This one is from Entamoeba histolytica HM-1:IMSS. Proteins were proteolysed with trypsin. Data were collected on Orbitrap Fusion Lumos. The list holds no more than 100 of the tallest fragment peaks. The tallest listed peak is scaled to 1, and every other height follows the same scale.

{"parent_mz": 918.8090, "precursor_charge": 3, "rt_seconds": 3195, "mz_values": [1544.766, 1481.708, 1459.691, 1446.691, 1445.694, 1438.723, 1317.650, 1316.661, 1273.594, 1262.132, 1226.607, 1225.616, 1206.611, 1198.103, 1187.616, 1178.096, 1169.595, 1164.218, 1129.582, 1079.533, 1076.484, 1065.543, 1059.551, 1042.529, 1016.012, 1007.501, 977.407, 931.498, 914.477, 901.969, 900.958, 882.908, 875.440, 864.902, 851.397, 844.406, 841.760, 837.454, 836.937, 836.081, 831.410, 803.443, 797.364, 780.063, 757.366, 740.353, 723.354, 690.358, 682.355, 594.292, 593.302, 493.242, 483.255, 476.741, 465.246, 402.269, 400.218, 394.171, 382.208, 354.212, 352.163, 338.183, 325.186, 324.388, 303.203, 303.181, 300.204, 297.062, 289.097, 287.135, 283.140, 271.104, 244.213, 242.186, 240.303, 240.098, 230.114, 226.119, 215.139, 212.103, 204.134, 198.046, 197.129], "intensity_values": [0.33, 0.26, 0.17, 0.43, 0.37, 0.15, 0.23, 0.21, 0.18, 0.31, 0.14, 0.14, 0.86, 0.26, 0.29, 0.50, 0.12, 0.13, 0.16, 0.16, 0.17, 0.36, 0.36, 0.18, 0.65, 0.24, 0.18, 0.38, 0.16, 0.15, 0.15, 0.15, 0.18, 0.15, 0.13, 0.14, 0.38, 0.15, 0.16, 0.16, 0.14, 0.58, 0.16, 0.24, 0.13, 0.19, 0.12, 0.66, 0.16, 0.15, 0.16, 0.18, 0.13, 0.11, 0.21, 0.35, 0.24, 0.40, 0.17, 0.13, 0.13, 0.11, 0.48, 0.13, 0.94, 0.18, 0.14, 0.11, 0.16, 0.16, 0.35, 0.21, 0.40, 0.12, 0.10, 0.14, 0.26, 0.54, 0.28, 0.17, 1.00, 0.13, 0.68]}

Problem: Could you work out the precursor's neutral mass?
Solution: M = (m/z − 1.00728) × 3 = 2753.405 Da.

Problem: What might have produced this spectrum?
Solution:
1) LTQGPQVTEQKVEEQQQLC(+57.02)QVVGK: 0.99

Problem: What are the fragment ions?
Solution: b(2)-18 197.129 | y(2) 204.134 | internal-TQ-18 212.103 | b(2) 215.139 | internal-PQ 226.119 | internal-TQ 230.114 | internal-QGP 283.140 | internal-TQG 287.135 | internal-C(+57.02)Q 289.097 | y(3) 303.203 | b(3)-18 325.186 | b(4)-18 382.208 | b(4) 400.218 | y(4) 402.269 | y(6) 690.358 | y(12)(2+) 723.354 | y(7) 803.443 | y(14)(2+) 836.937 | y(15)(2+) 900.958 | y(8)-17 914.477 | y(8) 931.498 | y(17)-17(2+) 1007.501 | y(17)(2+) 1016.012 | y(9)-17 1042.529 | y(9) 1059.551 | y(18)(2+) 1065.543 | y(19)(2+) 1129.582 | y(20)-17(2+) 1169.595 | y(20)(2+) 1178.096 | y(10) 1187.616 | y(21)-17(2+) 1198.103 | y(21)(2+) 1206.611 | b(21)(2+) 1226.607 | y(22)-17(2+) 1262.132 | y(11) 1316.661 | y(12) 1445.694 | y(12) M+1 1446.691 | y(13) 1544.766